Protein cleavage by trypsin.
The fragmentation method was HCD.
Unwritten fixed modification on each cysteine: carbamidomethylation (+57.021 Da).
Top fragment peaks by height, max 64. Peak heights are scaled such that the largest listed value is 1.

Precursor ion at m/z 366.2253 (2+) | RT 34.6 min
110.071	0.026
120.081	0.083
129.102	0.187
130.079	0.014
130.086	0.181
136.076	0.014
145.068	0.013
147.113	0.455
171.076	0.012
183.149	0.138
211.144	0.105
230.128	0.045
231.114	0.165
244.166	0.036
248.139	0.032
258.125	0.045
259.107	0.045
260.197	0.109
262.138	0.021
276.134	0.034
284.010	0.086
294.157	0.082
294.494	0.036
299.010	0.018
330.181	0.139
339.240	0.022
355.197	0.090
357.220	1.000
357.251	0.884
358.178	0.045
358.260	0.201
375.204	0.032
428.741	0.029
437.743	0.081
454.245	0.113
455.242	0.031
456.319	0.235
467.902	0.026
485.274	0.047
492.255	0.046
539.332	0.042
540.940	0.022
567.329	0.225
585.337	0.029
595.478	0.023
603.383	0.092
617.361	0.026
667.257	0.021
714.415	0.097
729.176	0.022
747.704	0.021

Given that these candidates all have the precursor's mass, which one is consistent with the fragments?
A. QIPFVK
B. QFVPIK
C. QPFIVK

Answer: B
Matched b and y ions per candidate: 3 for A, 8 for B and 3 for C.

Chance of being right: 0.99
Ion assignments:
120.081  Imm-F
129.102  y1-18
130.086  y1-17
147.113  y1
183.149  int(PI-28)
211.144  int(PI)
248.139  a2
258.125  b2-18
259.107  b2-17
260.197  y2
276.134  b2
339.240  y3-18
357.220  parent-18^2
357.251  y3
358.178  b3-17
375.204  b3
454.245  b4-18
456.319  y4
567.329  b5-18
585.337  b5
603.383  y5